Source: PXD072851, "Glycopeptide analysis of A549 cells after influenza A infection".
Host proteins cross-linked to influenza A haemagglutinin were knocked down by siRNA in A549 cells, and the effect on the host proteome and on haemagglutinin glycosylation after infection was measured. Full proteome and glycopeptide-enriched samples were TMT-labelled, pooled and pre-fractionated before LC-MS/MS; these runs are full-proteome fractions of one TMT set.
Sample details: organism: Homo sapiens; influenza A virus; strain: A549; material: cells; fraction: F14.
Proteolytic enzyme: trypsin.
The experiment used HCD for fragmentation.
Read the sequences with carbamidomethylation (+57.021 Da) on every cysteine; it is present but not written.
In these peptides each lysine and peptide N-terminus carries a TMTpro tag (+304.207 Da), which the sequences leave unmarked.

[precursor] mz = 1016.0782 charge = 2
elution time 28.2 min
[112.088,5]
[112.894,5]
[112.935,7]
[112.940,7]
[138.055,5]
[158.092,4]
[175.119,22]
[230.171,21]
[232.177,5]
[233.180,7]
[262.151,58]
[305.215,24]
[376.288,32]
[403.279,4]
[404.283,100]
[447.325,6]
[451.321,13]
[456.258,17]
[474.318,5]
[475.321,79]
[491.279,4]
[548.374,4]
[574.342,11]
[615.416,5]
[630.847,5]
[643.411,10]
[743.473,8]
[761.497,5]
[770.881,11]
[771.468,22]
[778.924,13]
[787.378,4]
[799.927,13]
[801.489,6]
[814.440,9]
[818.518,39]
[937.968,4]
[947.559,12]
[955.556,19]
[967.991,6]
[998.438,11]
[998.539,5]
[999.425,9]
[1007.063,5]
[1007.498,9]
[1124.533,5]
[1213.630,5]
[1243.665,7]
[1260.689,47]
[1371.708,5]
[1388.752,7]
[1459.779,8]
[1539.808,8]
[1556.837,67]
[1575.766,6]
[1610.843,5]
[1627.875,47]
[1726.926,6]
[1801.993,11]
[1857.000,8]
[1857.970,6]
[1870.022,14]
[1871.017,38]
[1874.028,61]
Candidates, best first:
1) VAPAQPSEEGPGRK (confidence 99%)
Monoisotopic mass: 2030.1406 Da
Precursor mass error: +0.6 ppm
Explained intensity: 59%
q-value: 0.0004
Organism: Homo sapiens
Identified fragments: imm. R-17 = 112.088 | whole tag = 305.215 | a1 = 376.288 | b1 = 404.283 | a2 = 447.325 | y1 = 451.321 | b2 = 475.321 | a4 = 615.416 | y9(2+) = 630.847 | b4 = 643.411 | a5 = 743.473 | y4 = 761.497 | b5 = 771.468 | y12(2+) = 778.924 | y5-17 = 801.489 | y13(2+) = 814.440 | y5 = 818.518 | y6 = 947.559 | b7 = 955.556 | b9 = 1213.630 | y9-17 = 1243.665 | y9 = 1260.689 | y10 = 1388.752 | y11 = 1459.779 | y12-17 = 1539.808 | y12 = 1556.837 | y13-17 = 1610.843 | y13 = 1627.875